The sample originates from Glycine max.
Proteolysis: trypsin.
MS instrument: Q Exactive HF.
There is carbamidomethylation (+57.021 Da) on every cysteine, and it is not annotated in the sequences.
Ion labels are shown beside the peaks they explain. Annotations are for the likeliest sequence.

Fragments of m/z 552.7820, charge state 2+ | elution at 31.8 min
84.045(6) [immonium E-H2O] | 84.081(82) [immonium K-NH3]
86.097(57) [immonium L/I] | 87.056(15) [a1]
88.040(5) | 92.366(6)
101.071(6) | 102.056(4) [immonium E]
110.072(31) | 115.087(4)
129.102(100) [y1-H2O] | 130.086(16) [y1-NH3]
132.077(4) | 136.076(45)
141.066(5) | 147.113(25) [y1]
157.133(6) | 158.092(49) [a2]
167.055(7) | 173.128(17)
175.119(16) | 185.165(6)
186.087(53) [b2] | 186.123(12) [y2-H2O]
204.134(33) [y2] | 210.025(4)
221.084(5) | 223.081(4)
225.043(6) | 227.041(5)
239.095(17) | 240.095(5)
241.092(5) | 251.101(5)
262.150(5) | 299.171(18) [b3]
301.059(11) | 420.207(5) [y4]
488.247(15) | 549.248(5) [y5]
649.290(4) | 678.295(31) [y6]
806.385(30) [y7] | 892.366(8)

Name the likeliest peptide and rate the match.
NAIKEESEGK
Confidence: firm

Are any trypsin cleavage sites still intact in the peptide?
1 skipped, after K4.